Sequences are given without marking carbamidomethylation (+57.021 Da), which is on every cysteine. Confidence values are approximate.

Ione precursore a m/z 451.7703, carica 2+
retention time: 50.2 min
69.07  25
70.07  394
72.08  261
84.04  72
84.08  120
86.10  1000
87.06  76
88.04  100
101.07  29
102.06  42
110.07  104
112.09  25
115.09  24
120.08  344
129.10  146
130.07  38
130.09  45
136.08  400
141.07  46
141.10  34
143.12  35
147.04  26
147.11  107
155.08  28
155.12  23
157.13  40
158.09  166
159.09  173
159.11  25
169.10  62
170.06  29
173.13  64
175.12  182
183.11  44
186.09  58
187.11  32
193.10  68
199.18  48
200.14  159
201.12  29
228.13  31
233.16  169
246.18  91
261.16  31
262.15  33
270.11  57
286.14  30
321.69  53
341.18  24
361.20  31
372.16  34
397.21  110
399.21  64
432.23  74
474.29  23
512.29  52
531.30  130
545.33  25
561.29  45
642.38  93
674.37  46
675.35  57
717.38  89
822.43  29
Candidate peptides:
- IFPAIDVK, 0.99
Modified residues: none
Elemental formula: C44H71N9O11
Error: -1.4 ppm
Backbone bonds with an ion: 6 of 7
Neutral mass: 901.526 Da
Order not fixed by the main ion series: I1-F2
Ion assignments: y1 at 147.11, y2 at 246.18, y3 at 361.20, y4 at 474.29, y5 at 545.33, y6 at 642.38, y6 2+ at 321.69, b2 at 261.16, y1-H2O at 129.10, y1-NH3 at 130.09, a2 at 233.16, internal-PA-CO at 141.10, internal-PA at 169.10, internal-PAID at 397.21, imm. P at 70.07, imm. V at 72.08, imm. K-NH3 at 84.08, imm. L/I at 86.10, imm. D at 88.04, imm. F at 120.08

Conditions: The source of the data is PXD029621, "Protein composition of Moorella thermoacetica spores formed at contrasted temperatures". The sample is from Moorella thermoacetica ATCC 39073. Spores lysed by bead beating, proteins given a short SDS-PAGE migration and in-gel trypsin digestion; nanoLC C18 75-min gradient on a Q Exactive Plus, data-dependent HCD, label-free spectral counting. The sample: strain: ATCC 39073; material: spores; treatment: sporulation at 55 °C; medium: meat liver agar; extract: total spore protein extract. The proteins underwent trypsin digestion. Peptides were fragmented with HCD and the spectra were recorded on Exactive Plus.